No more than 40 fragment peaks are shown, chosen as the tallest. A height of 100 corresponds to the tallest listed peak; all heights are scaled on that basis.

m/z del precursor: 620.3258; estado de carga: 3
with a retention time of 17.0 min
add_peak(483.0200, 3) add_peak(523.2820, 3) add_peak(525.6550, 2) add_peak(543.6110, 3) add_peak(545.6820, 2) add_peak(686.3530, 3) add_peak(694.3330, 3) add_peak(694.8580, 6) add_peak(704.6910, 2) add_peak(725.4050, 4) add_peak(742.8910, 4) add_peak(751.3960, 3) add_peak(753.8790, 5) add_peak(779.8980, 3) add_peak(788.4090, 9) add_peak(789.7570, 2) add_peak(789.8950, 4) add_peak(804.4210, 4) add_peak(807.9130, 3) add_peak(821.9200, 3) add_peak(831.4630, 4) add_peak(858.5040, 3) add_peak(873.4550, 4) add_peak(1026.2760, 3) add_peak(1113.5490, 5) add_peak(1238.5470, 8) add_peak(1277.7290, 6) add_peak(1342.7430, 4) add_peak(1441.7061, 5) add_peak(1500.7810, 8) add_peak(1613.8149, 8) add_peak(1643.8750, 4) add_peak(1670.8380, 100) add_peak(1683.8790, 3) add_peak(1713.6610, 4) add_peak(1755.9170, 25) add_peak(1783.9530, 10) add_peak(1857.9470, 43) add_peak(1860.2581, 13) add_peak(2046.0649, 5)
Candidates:
1) [+42.0106]-AGIAM[+15.9949]KLAKDREAAEGLG [90%]
Modifications: acetylation on the N-terminus and oxidation on M5
Formula: C78H135N23O27S
Error: -3.4 ppm
From protein: Calpain-2 catalytic subunit (Capn2, Q07009)
Residues: 2-19
Observed mass: 1857.956 Da
Ions assigned: 1670.8380 b16; 1755.9170 a17; 1783.9530 b17; 788.4090 y15²⁺; 1613.8149 b15; 725.4050 b7-H2O; 742.8910 b14²⁺; 873.4550 y17²⁺; 1342.7430 b12; 779.8980 y15-NH3²⁺

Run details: Species of origin: Rattus norvegicus. Released neuropeptides captured on C18 microbeads placed on striatal slices, eluted and analysed by nanoLC-nanoESI-TIMS-MS/MS on a Bruker timsTOF Pro 2. Sample details: material: striatal slice releasate; extract: C18 microbead capture. The peptides were not produced by a protease digestion step. The instrument used was timsTOF Pro 2.